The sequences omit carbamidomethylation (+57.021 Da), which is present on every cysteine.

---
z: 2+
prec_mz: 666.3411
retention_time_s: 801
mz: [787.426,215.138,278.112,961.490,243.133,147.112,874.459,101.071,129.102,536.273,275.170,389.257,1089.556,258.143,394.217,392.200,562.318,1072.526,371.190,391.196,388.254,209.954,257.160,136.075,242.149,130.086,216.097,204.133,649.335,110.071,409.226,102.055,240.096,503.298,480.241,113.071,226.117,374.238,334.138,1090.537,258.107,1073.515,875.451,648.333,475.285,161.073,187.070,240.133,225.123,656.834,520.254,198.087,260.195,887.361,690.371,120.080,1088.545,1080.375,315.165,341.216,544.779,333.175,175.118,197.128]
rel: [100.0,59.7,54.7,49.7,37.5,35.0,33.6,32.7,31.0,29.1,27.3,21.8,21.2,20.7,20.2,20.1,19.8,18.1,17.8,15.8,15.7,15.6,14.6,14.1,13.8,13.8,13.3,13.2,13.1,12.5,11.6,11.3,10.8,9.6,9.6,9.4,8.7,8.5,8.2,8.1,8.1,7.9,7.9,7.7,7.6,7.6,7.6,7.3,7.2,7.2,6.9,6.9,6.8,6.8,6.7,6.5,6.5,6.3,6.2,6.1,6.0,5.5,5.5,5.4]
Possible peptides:
1. LEQSSPQSTGAVK	near certain
PTMs: none
Monoisotopic mass: 1330.6729 Da
Error: -3.9 ppm
Bond coverage: 9 of 12
Fragment ions:
787.426 → y8
215.138 → a2
961.490 → y10
243.133 → b2
147.112 → y1
874.459 → y9
101.071 → imm. Q
129.102 → y1-H2O
536.273 → y11-H2O^2
1089.556 → y11
394.217 → y8^2
562.318 → y6
1072.526 → y11-NH3
371.190 → b3
130.086 → y1-NH3
216.097 → int(QS)
102.055 → imm. E
240.096 → int(EQ-H2O)
226.117 → int(PQ)
374.238 → y4
258.107 → int(EQ)
475.285 → y5
225.123 → b2-H2O
198.087 → int(QS-H2O)
690.371 → y7

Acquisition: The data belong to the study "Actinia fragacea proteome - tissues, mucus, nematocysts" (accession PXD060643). Derived from Actinia fragacea. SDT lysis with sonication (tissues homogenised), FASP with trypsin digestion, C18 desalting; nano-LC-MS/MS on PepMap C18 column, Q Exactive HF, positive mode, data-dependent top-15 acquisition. Sample conditions: extract: SDT buffer protein extract, trypsin digest. The proteins had been digested by trypsin. Fragmentation was carried out by HCD, with Q Exactive HF as the instrument.